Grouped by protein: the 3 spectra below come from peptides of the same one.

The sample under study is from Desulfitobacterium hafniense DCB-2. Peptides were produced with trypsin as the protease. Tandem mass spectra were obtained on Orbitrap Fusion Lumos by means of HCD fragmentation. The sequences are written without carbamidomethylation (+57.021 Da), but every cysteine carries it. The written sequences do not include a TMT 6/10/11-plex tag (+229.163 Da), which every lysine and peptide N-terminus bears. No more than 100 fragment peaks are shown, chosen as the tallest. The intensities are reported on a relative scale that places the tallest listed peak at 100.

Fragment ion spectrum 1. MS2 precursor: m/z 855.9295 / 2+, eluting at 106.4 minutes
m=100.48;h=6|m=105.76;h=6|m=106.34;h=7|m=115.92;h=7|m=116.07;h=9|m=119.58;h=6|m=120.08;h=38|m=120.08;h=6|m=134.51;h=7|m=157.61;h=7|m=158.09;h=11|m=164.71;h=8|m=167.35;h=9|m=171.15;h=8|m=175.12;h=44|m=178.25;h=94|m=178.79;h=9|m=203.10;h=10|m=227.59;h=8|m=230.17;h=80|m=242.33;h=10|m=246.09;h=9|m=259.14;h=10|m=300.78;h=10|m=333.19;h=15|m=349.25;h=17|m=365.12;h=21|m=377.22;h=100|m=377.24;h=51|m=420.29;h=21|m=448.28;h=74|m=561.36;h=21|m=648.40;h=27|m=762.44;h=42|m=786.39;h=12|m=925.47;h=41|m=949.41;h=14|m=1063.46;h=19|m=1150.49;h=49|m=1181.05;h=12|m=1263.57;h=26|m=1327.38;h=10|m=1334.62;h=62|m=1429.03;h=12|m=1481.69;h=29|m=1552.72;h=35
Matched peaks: {"175.12": "y1", "377.22": "y3", "786.39": "y6", "949.41": "y7", "1063.46": "y8", "1150.49": "y9", "1263.57": "y10", "377.24": "b1", "448.28": "b2", "561.36": "b3", "648.40": "b4", "762.44": "b5", "925.47": "b6", "158.09": "y1-NH3", "259.14": "y2-NH3", "349.25": "a1", "420.29": "a2", "203.10": "int(TT)", "365.12": "int(SNM(diox))", "120.08": "immonium F", "230.17": "tag ion"}
Rank 1: FAISNM(diox)FFDTTR (0.90)

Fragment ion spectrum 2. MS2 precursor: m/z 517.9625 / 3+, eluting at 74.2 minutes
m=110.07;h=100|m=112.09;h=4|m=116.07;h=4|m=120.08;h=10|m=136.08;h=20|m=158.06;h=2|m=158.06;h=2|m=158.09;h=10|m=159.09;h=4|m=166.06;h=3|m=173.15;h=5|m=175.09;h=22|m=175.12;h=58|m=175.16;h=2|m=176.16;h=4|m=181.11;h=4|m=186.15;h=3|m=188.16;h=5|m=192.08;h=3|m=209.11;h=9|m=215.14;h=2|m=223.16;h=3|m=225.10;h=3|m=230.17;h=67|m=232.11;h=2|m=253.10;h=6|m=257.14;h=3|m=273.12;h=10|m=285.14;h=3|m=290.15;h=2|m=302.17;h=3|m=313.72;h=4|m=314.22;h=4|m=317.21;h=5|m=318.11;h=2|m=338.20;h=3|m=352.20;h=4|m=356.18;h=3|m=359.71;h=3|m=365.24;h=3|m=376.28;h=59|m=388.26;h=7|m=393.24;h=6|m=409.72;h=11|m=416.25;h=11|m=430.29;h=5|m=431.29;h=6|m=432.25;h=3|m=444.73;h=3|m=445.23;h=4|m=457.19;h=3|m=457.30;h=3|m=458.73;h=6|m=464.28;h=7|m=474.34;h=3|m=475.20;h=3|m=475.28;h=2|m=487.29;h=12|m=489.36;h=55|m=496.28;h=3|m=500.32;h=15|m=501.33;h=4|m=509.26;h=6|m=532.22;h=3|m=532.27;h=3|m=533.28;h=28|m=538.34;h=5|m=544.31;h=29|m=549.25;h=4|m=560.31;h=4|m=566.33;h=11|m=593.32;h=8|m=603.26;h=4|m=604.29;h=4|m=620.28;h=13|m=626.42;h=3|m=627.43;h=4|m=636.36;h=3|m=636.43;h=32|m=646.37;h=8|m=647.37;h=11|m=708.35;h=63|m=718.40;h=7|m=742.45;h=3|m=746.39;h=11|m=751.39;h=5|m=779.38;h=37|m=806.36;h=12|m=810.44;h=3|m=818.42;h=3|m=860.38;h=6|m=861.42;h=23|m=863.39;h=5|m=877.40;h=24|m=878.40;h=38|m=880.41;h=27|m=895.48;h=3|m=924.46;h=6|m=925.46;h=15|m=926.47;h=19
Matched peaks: {"376.28": "y1", "489.36": "y2", "636.43": "y3", "393.24": "b1", "464.28": "b2", "593.32": "b3", "708.35": "b4", "779.38": "b5", "458.73": "b6^2+", "532.27": "b7^2+", "365.24": "a1", "751.39": "a5", "356.18": "int(AHF)", "110.07": "immonium H", "120.08": "immonium F", "136.08": "immonium Y", "230.17": "tag ion"}
Rank 1: YAEN(deam)AHFIK (0.99)

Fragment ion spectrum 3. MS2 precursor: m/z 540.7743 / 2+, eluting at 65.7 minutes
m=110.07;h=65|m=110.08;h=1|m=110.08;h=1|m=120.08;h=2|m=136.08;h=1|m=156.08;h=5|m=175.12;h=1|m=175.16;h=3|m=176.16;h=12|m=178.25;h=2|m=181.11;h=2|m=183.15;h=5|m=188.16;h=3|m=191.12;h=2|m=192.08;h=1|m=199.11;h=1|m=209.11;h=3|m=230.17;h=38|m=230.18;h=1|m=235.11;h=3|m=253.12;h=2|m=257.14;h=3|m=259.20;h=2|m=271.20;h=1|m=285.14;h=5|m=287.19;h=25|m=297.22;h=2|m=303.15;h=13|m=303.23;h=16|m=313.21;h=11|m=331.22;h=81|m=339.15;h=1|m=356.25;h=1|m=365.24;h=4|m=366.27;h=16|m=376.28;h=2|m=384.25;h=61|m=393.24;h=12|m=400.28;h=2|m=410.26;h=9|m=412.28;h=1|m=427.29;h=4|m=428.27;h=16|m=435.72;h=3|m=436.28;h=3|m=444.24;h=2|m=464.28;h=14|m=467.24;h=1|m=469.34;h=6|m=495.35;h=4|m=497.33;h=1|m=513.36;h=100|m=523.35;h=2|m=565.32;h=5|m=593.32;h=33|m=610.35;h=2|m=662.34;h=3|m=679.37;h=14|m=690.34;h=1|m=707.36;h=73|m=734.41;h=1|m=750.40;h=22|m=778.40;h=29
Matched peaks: {"303.15": "y2", "393.24": "b1", "464.28": "b2", "593.32": "b3", "707.36": "b4", "778.40": "b5", "285.14": "y2-H2O", "690.34": "b4-NH3", "365.24": "a1", "436.28": "a2", "565.32": "a3", "679.37": "a4", "750.40": "a5", "110.07": "immonium H", "120.08": "immonium F", "136.08": "immonium Y", "230.17": "tag ion"}
Rank 1: YAENAHF (0.90)

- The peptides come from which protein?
  Tryptophanase (tnaA, Q24Q61).

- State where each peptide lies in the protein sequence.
  FAISNMFFDTTR (123-134), YAENAHF (225-231), YAENAHFIK (225-233).

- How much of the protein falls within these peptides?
  4% of the sequence (21 out of 467 residues).